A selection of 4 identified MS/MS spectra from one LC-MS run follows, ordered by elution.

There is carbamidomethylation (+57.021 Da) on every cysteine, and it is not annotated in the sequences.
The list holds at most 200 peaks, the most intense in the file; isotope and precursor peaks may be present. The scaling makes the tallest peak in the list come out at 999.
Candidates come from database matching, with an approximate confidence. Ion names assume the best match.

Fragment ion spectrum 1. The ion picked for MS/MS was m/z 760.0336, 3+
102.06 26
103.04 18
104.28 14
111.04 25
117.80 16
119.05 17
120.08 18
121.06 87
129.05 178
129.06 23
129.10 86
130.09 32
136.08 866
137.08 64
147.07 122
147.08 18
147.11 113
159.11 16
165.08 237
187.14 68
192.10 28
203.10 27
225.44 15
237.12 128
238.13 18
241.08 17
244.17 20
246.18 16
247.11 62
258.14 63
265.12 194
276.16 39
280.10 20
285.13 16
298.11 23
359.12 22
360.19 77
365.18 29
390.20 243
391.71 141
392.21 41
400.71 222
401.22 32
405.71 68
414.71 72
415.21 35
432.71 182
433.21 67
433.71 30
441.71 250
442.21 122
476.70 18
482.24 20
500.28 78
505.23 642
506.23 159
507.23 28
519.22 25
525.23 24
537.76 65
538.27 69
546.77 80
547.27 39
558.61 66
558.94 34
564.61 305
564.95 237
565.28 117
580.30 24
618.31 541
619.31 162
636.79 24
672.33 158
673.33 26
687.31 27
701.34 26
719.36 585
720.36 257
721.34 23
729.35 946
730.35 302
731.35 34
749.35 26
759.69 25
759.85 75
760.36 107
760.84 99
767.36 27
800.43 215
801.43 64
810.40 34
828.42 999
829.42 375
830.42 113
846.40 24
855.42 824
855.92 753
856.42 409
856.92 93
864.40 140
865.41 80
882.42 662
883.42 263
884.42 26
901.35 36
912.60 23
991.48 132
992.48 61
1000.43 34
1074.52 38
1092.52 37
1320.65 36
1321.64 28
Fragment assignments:
y1+ +K: 147.11
y2+ +E: 276.16
y3+ +N: 390.20
y4+ +N[Deamidated]: 505.23
y5+ +L: 618.31
y6+ +T: 719.36
y6++: 360.19
y7+ +Y: 882.42
y7++: 441.71
y15++: 855.42
y1-H2O+: 129.10
y1-NH3+: 130.09
y2-H2O+: 258.14
y6-H2O+: 701.34
y7-H2O+: 864.40
y7-H2O++: 432.71
y8-H2O++: 482.24
int. YT-CO: 237.12
int. YT-H2O: 247.11
int. YT: 265.12
int. N[Deamidated]NE: 359.12
int. LRTE: 500.28
immonium E: 102.06
immonium Y: 136.08
immonium Y iso1: 137.08
y7-H2O++ iso1: 433.21
y7-H2O++ iso2: 433.71
y7++ iso1: 442.21
y4+ iso1: 506.23
y4+ iso2: 507.23
y5+ iso1: 619.31
y6+ iso1: 720.36
y15++ iso1: 855.92
y15++ iso2: 856.42
y7-H2O+ iso1: 865.41
y7+ iso1: 883.42
y7+ iso2: 884.42
Shortlist: {"NYYKLRTEGDGVYTLN[Deamidated]NEK": "85%"}
Monoisotopic mass: 2277.0913 Da
Precursor mass error: -5.4 ppm
Precursor neutral mass: 2277.079 Da

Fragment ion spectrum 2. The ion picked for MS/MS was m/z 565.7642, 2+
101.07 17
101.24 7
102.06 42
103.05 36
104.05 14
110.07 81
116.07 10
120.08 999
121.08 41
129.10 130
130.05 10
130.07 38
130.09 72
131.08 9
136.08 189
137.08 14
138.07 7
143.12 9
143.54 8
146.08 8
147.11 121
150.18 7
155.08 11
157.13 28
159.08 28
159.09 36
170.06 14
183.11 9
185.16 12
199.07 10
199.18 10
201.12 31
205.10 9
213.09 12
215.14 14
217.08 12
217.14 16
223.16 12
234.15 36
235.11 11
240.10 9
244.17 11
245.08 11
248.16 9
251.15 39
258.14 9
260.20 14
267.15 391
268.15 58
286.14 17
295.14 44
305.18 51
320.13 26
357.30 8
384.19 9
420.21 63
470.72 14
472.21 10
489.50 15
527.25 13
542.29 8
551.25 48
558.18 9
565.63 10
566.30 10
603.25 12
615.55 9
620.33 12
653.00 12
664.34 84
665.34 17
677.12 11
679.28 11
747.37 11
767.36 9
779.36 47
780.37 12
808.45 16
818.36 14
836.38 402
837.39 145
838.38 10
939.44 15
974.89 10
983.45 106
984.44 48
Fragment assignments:
y1+ +K: 147.11
y2+ +S: 234.15
y3+ +A: 305.18
y4+ +D: 420.21
y5+ +M: 551.25
y6+ +L: 664.34
y7+ +N[Deamidated]: 779.36
y8+ +G: 836.38
y9+ +F: 983.45
b2+ +FF: 295.14
y1-H2O+: 129.10
y1-NH3+: 130.09
y8-H2O+: 818.36
a2+: 267.15
int. AS-CO: 131.08
int. AS: 159.08
int. FG: 205.10
int. GN[Deamidated]L: 286.14
int. FGN[Deamidated]: 320.13
immonium M: 104.05
immonium F: 120.08
immonium F iso1: 121.08
a2+ iso1: 268.15
y6+ iso1: 665.34
y7+ iso1: 780.37
y8+ iso1: 837.39
Shortlist: {"FFGN[Deamidated]LMDASK": "99%"}
Monoisotopic mass: 1129.5114 Da
Precursor mass error: +2.2 ppm
Precursor neutral mass: 1129.514 Da

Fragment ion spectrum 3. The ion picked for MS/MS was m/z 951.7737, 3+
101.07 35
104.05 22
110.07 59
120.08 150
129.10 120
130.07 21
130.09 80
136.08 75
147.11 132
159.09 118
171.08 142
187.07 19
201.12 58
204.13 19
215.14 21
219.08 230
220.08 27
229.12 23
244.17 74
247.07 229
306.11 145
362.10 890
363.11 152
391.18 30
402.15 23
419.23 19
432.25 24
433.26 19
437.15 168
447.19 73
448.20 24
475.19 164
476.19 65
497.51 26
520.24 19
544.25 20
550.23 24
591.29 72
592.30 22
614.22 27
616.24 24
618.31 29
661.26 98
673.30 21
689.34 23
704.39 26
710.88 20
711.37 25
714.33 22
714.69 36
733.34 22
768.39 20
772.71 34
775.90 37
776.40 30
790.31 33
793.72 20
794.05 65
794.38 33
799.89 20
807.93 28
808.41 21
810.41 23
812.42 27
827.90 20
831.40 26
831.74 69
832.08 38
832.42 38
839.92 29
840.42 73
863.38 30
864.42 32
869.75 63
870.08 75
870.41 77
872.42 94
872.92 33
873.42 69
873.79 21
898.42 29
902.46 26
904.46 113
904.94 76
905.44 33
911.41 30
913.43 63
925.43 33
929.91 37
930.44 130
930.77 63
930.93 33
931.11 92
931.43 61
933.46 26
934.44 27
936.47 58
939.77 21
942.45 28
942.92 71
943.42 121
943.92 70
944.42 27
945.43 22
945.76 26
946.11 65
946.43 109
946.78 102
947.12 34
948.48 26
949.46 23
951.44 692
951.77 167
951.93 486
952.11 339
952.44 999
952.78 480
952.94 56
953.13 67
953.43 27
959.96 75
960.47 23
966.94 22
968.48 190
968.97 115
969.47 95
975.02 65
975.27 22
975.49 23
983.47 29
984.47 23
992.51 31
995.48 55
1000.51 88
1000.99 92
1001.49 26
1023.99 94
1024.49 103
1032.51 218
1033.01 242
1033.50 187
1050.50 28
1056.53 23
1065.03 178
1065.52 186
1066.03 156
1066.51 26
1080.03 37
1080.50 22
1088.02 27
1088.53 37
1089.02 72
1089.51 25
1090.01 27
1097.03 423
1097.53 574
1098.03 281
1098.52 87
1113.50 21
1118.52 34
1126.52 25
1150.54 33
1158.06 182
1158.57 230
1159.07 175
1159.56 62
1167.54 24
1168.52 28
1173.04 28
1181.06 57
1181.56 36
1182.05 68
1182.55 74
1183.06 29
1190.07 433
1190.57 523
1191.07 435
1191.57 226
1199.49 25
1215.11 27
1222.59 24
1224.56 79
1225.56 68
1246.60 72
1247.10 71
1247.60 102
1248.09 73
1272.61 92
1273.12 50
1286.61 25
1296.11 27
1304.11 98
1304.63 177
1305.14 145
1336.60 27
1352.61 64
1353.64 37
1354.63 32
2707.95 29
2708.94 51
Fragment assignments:
y1+ +K: 147.11
y3+ +RE: 432.25
y7+: 949.46
y11++: 710.88
y13++ +EE: 839.92
y14++ +E: 904.46
y15++ +Q: 968.48
y16++ +Q: 1032.51
y17++ +E: 1097.03
y18++ +W: 1190.07
y19++ +L: 1246.60
y20++ +D: 1304.11
y20+++: 869.75
y21+++ +M: 913.43
b2+ +DM: 247.07
b3+ +D: 362.10
b4+ +L: 475.19
b5+ +W: 661.26
b6+ +E: 790.31
y1-H2O+: 129.10
y1-NH3+: 130.09
y8-NH3+: 1033.50
y13-CH4SO++: 807.93
y13-NH3++: 831.40
y15-CH4SO++: 936.47
y15-NH3++: 959.96
y16-CH4SO++: 1000.51
y16-NH3++: 1023.99
y17-CH4SO++: 1065.03
y17-H2O++: 1088.02
y18-CH4SO++: 1158.06
y18-H2O++: 1181.06
a2+: 219.08
a4+: 447.19
parent-CH4SO+++: 930.44
parent-NH3+++: 946.11
int. DL-CO: 201.12
int. IT: 215.14
int. DL: 229.12
immonium Q: 101.07
immonium M: 104.05
immonium W: 159.09
a2+ iso1: 220.08
b3+ iso1: 363.11
b4+ iso1: 476.19
y20+++ iso1: 870.08
y20+++ iso2: 870.41
parent-CH4SO+++ iso1: 930.77
y15-NH3++ iso1: 960.47
y16-NH3++ iso1: 1024.49
y16++ iso1: 1033.01
y17-CH4SO++ iso1: 1065.52
y17-CH4SO++ iso2: 1066.03
y17-H2O++ iso1: 1088.53
y17-H2O++ iso2: 1089.02
y17++ iso1: 1097.53
y17++ iso2: 1098.03
y18-CH4SO++ iso1: 1158.57
y18-CH4SO++ iso2: 1159.07
y18-H2O++ iso1: 1181.56
y18-H2O++ iso2: 1182.05
y18-H2O++ iso3: 1182.55
y18++ iso1: 1190.57
y18++ iso2: 1191.07
y18++ iso3: 1191.57
y19++ iso1: 1247.10
y19++ iso2: 1247.60
Shortlist: {"DMDLWEQQEEERITTM[Oxidation]QLEREK": "90%"}
Monoisotopic mass: 2852.2957 Da
Precursor mass error: +1.3 ppm
Precursor neutral mass: 2852.299 Da

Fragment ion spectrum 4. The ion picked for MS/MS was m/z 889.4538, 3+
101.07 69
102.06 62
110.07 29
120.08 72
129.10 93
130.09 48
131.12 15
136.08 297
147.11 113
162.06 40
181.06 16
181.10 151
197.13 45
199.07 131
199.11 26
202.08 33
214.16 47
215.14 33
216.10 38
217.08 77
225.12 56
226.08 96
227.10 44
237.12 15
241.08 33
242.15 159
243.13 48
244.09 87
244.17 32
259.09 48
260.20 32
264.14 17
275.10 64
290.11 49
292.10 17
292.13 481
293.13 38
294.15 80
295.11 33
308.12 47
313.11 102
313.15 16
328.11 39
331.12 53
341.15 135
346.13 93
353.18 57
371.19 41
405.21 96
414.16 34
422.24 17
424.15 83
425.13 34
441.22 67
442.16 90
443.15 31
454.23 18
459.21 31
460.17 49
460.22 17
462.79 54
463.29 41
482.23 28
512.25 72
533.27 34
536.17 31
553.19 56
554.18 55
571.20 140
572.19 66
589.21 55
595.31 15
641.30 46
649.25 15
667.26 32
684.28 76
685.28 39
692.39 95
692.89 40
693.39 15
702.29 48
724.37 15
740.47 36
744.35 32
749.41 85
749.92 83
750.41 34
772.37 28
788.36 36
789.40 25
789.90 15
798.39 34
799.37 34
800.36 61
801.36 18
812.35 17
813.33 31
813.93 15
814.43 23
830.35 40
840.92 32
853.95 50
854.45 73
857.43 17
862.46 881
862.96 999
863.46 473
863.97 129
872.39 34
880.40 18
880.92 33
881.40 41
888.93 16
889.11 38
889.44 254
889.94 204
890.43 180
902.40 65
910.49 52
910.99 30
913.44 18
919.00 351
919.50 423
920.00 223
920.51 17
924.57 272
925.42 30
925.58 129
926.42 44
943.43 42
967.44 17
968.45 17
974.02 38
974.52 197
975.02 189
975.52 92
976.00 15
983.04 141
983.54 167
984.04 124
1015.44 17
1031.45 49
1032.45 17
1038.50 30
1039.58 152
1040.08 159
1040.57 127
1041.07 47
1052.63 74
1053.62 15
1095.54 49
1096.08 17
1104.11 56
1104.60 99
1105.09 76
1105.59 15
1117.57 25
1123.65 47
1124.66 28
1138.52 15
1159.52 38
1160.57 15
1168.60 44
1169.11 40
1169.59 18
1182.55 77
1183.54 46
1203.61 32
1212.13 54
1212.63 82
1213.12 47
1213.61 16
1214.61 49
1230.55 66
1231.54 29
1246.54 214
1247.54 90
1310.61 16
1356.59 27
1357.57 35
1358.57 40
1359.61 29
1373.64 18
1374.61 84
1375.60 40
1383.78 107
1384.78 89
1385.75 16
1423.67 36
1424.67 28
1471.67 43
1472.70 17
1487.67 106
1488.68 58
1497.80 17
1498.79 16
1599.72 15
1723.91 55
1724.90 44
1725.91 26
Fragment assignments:
y1+ +K: 147.11
y2+ +L: 260.20
y6+: 740.47
y8+ +PS: 924.57
y8++: 462.79
y9+ +Q: 1052.63
y10+ +A: 1123.65
y12+ +PY: 1383.78
y12++: 692.39
y13+ +N: 1497.80
y13++: 749.41
y14++ +E: 813.93
y15+ +P: 1723.91
y15++: 862.46
y16++ +L: 919.00
y17++ +Q: 983.04
y18++ +L: 1039.58
y19++ +E: 1104.11
y20++ +E: 1168.60
y21++ +S: 1212.13
b2+ +EN: 244.09
b3+ +S: 331.12
b4+ +E: 460.17
b5+ +E: 589.21
b6+ +L: 702.29
b7+ +Q: 830.35
b8+ +L: 943.43
y1-H2O+: 129.10
y1-NH3+: 130.09
y15-NH3++: 853.95
y16-NH3++: 910.49
y17-H2O++: 974.02
y17-NH3++: 974.52
y21-NH3++: 1203.61
b2-H2O+: 226.08
b3-H2O+: 313.11
b4-H2O+: 442.16
b4-NH3+: 443.15
b5-H2O+: 571.20
b6-H2O+: 684.28
b6-NH3+: 685.28
b7-H2O+: 812.35
b7-NH3+: 813.33
b8-H2O+: 925.42
b8-NH3+: 926.42
a1+: 102.06
a2+: 216.10
int. SE-H2O: 199.07
int. PE-CO: 199.11
int. NS: 202.08
int. LQ-CO: 214.16
int. EL-CO: 215.14
int. SE: 217.08
int. EL-H2O: 225.12
int. PE: 227.10
int. EE-H2O: 241.08
int. LQ: 242.15
int. EL: 243.13
int. EE: 259.09
int. QPS: 313.15
int. SEE-H2O: 328.11
int. PEN: 341.15
int. SEE: 346.13
int. ELQ-H2O: 353.18
int. ELQ: 371.19
int. LPEN: 454.23
int. SEEL: 459.21
int. PYAQ: 460.22
immonium Q: 101.07
immonium Y: 136.08
y8++ iso1: 463.29
y12++ iso1: 692.89
y12++ iso2: 693.39
y13++ iso1: 749.92
y14++ iso1: 814.43
y15-NH3++ iso1: 854.45
y15++ iso1: 862.96
y15++ iso2: 863.46
y15++ iso3: 863.97
y16-NH3++ iso1: 910.99
y16++ iso1: 919.50
y16++ iso2: 920.00
y16++ iso3: 920.51
y8+ iso1: 925.58
y17-NH3++ iso1: 975.02
y17-NH3++ iso2: 975.52
y17++ iso1: 983.54
y17++ iso2: 984.04
y18++ iso1: 1040.08
y18++ iso2: 1040.57
y18++ iso3: 1041.07
y19++ iso1: 1104.60
y10+ iso1: 1124.66
y20++ iso1: 1169.11
y21++ iso1: 1212.63
y12+ iso1: 1384.78
y15+ iso1: 1724.90
y15+ iso2: 1725.91
Shortlist: {"ENSEELQLPENPYAQPSPIRNLK": "99%"}
Monoisotopic mass: 2665.3348 Da
Precursor mass error: +1.8 ppm
Precursor neutral mass: 2665.340 Da

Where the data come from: This one is from Homo sapiens. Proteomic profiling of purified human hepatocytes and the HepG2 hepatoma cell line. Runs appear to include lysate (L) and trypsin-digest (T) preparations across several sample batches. Recorded for this sample: method: Q Exactive, LC-MS/MS. Digest: trypsin. The technique used to fragment the peptides was HCD.